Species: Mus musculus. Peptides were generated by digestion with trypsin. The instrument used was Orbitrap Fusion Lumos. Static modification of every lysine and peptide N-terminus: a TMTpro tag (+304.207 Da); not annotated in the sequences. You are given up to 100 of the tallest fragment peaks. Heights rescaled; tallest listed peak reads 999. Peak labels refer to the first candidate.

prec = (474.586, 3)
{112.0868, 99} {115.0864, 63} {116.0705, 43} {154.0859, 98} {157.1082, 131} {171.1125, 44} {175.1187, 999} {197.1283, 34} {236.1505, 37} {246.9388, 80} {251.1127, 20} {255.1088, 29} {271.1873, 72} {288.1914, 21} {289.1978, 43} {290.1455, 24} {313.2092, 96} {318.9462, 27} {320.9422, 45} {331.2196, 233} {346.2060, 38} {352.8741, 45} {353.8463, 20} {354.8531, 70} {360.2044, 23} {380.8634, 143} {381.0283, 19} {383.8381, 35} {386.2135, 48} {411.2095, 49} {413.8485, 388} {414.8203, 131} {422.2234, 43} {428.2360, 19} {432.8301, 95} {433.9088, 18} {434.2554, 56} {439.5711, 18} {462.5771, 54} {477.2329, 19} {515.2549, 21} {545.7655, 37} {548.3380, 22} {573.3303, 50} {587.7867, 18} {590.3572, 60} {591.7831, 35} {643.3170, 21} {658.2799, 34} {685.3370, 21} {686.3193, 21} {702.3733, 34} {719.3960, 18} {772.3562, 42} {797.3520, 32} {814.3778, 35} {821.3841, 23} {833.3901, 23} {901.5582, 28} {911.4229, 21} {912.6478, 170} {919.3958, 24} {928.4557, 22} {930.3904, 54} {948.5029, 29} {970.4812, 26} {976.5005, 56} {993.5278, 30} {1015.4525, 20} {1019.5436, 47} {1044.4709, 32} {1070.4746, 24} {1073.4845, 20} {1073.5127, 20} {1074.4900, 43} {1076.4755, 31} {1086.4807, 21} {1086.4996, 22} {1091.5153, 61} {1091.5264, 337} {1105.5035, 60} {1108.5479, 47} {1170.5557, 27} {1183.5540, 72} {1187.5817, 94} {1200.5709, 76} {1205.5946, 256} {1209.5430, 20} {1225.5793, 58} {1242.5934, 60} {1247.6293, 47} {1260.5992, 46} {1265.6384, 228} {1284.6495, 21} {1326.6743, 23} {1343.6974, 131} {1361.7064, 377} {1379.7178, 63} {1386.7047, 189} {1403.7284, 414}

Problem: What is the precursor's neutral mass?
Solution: 1420.736 Da, from (m/z − 1.00728) × 3.

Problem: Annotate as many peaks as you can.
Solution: 112.0868 is Imm-R-NH3, 157.1082 is y1-H2O, 175.1187 is y1, 313.2092 is y2-H2O, 331.2196 is y2, 360.2044 is b3++, 428.2360 is y3-H2O, 434.2554 is b1, 573.3303 is b2-NH3, 590.3572 is b2, 685.3370 is y5-H2O, 686.3193 is y5-NH3, 702.3733 is b3-NH3, 719.3960 is b3, 814.3778 is y6-H2O, 948.5029 is a5, 970.4812 is y7-H2O, 976.5005 is b5, 1073.5127 is b6-H2O, 1091.5264 is b6, 1247.6293 is b7

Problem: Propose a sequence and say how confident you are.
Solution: EREQEDRR (confidence 99%)

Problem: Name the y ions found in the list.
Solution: y1 and y2.

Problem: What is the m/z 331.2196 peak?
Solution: That's y2 at m/z 331.2196, in other words the last 2 residues (RR), charge 1+.

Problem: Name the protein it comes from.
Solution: Src substrate cortactin (Cttn, Q60598), residues 360 to 367.

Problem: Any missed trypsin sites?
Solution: The missed-cleavage count is 2, with no cut after R2 and R7.